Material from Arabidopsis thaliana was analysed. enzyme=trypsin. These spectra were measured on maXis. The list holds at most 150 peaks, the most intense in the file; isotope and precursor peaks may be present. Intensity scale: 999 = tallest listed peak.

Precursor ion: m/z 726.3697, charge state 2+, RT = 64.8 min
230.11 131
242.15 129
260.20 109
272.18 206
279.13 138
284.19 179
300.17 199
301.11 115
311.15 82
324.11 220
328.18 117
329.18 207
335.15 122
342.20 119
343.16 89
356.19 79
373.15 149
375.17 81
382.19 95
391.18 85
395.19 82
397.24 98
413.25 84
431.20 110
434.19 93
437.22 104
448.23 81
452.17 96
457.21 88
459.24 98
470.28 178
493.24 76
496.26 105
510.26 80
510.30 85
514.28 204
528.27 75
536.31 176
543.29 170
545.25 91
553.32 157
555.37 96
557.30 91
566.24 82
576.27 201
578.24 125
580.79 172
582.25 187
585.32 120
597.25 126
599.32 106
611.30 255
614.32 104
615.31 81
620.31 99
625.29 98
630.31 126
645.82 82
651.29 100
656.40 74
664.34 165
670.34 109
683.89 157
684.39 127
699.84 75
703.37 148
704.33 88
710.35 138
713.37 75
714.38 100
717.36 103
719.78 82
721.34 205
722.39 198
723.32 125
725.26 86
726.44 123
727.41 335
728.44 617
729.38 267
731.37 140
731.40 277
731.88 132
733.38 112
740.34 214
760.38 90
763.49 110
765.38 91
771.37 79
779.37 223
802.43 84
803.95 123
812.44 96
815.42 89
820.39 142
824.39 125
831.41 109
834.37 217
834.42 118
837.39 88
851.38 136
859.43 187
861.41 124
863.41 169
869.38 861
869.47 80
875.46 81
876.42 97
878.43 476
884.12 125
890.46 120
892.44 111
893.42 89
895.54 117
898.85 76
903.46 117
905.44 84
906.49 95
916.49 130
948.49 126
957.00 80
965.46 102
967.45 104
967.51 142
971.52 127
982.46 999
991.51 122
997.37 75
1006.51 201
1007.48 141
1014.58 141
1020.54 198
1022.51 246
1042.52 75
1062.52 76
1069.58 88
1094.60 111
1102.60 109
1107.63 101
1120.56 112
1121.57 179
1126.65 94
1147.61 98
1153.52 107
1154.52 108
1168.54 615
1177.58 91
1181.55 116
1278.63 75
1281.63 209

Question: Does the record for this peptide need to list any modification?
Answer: Yes, list carbamidomethylation on C10.

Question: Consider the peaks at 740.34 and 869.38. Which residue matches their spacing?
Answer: Gap: 129.04 | Match: glutamate (E) | Residue mass: 129.04

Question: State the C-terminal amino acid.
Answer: Arginine, symbol R.

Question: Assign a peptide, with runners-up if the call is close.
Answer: AVLWLEEYLC[Carbamidomethyl]R
Probability: 0.99
Other contenders: -

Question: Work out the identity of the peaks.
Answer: {"335.15": "y2", "448.23": "y3", "611.30": "y4", "740.34": "y5", "869.38": "y6", "982.46": "y7", "1168.54": "y8", "1281.63": "y9", "284.19": "b3", "470.28": "b4", "431.20": "y3-NH3", "851.38": "y6-H2O", "576.27": "y8-NH3++", "717.36": "prec-H2O++", "413.25": "LWL internal"}

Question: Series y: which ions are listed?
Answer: y2, y3, y4, y5, y6, y7, y8 and y9.